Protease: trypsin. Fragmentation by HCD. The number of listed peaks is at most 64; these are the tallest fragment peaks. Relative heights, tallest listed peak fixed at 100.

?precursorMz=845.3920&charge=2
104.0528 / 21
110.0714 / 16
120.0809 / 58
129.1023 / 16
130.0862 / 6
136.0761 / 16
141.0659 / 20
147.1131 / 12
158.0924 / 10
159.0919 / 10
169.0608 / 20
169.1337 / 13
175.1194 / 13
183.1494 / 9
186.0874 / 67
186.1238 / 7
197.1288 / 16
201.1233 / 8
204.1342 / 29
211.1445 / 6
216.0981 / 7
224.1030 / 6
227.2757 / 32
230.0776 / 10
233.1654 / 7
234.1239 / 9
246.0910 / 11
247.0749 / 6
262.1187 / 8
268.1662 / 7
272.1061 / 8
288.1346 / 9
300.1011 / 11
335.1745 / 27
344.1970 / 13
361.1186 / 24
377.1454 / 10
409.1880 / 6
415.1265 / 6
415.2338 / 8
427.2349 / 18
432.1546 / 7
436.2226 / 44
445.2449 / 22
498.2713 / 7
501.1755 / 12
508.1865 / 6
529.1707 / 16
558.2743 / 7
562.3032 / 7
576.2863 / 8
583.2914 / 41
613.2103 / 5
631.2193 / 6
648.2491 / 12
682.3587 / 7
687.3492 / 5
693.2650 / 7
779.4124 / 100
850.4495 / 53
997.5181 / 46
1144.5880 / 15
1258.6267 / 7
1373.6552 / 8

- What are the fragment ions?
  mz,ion
147.1131,y1
204.1342,y2
335.1745,y3
436.2226,y4
583.2914,y5
682.3587,y6
779.4124,y7
850.4495,y8
997.5181,y9
1144.5880,y10
1258.6267,y11
1373.6552,y12
186.0874,b2
432.1546,b4
693.2650,b6
129.1023,y1-H2O
130.0862,y1-NH3
186.1238,y2-H2O
169.0608,b2-NH3
300.1011,b3-NH3
415.1265,b4-NH3
529.1707,b5-NH3
158.0924,a2
169.1337,int(PV-CO)
197.1288,int(PV)
230.0776,int(DN)
234.1239,int(NF-CO)
246.0910,int(NM)
247.0749,int(MD)
262.1187,int(NF)
268.1662,int(APV)
344.1970,int(PVF)
361.1186,int(NMD)
377.1454,int(DNF)
409.1880,int(NFF)
415.2338,int(FAPV)
445.2449,int(PVFT)
508.1865,int(MDNF)
576.2863,int(PVFTM)
104.0528,imm(M)
120.0809,imm(F)

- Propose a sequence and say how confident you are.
  ANMDNFFAPVFTMGK (0.99)

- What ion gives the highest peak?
  What appears at m/z 779.4124 is y7, namely the last 7 residues (PVFTMGK), charge 1+.

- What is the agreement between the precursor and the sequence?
  A theoretical m/z of 845.3918 puts the error at +0.2 ppm.

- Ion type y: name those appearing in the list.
  y1, y2, y3, y4, y5, y6, y7, y8, y9, y10, y11 and y12.